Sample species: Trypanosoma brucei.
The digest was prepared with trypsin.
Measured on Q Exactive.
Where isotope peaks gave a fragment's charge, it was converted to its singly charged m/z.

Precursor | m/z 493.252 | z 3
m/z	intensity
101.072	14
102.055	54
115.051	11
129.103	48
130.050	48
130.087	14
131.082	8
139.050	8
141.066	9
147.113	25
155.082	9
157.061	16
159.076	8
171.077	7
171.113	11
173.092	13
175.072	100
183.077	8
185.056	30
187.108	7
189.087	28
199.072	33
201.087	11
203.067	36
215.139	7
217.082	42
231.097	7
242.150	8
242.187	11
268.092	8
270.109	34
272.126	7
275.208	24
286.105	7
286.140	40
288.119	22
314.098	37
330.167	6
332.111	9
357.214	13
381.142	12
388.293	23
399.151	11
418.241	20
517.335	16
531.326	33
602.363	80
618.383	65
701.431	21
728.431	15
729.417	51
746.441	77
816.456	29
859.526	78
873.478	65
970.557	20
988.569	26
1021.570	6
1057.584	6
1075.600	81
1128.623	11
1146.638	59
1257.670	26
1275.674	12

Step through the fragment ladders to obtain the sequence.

With a charge of 3+, the precursor at m/z 493.252 amounts to 1476.734 Da as a neutral molecule.

The y-ion series, read from the C-terminus, with a start of 19.018 (water plus a proton):
y1 147.113: +128.095 = K
y2 275.208: +128.095 = K
y3 388.293: +113.085 = L/I
y4 517.335: +129.042 = E
y5 618.383: +101.048 = T
y6 746.441: +128.058 = Q
y7 859.526: +113.085 = L/I
y8 988.569: +129.043 = E
y9 1075.600: +87.031 = S
y10 1146.638: +71.038 = A
y11 1275.674: +129.036 = E
Last y -> MH+ (whole peptide): 202.07 = a mass that would fit A + M, or D + S

Here is the b series, read from the N-terminus and starting from a proton (1.007):
b2 203.067: +202.060 = a mass that would fit A + M, or D + S
b3 332.111: +129.044 = E

These singly charged ions give only part of the sequence: [gap 202.060]EASELQTELKK. I and L are not distinguished.

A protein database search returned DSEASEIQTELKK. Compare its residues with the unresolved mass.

202.060: DS, 202.059 by calculation
Calculated mass 1476.731 Da; observed 1476.734 Da.

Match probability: 99%
Matched peaks: Imm-Q at 101.072 | Imm-E at 102.055 | y1-H2O at 129.103 | y1-NH3 at 130.087 | int(AS-CO) at 131.082 | int(AS-H2O) at 141.066 | y1 at 147.113 | int(AS) at 159.076 | int(EA-CO) at 173.092 | a2 at 175.072 | int(EA-H2O) at 183.077 | b2-H2O at 185.056 | int(SE-CO) at 189.087 | int(SE-H2O) at 199.072 | int(EA) at 201.087 | b2 at 203.067 | int(SE) at 217.082 | int(TE) at 231.097 | int(IQ) at 242.150 | int(LK) at 242.187 | int(SEA-H2O) at 270.109 | y2 at 275.208 | int(SEA) at 288.119 | b3-H2O at 314.098 | int(SEI) at 330.167 | b3 at 332.111 | y3 at 388.293 | y4 at 517.335 | y5 at 618.383 | y6-H2O at 728.431 | y6-NH3 at 729.417 | y6 at 746.441 | y7 at 859.526 | y8-H2O at 970.557 | y8 at 988.569 | y9-H2O at 1057.584 | y9 at 1075.600 | y10-H2O at 1128.623 | y10 at 1146.638 | y11-H2O at 1257.670 | y11 at 1275.674